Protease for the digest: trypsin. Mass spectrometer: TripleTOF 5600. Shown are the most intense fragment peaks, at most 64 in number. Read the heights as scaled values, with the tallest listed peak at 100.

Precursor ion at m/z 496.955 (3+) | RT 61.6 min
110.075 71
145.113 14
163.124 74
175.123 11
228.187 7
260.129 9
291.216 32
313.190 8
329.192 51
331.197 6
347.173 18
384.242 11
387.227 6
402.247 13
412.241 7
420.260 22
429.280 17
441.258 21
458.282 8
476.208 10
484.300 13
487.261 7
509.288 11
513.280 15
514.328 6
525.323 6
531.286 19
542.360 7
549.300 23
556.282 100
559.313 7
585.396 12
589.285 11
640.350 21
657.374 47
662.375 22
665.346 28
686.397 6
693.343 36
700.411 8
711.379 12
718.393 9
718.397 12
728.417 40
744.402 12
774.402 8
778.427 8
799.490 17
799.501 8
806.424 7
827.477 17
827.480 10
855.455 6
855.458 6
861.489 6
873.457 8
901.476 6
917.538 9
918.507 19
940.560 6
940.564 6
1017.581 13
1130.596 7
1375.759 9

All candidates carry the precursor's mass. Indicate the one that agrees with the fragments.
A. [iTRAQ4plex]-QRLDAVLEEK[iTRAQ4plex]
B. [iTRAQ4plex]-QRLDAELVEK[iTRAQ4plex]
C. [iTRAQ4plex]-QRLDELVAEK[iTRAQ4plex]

Answer: A

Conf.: almost certain
Fragment annotation: y1 at 291.22, b4^2+ at 329.19, y2-H2O at 402.25, b2-NH3 at 412.24, y2 at 420.26, b3-NH3 at 525.32, y3-H2O at 531.29, b3 at 542.36, y3 at 549.30, b4-NH3 at 640.35, b4 at 657.37, y4 at 662.38, b5-NH3 at 711.38, b5 at 728.42, a6 at 799.49, b6 at 827.48, b7 at 940.56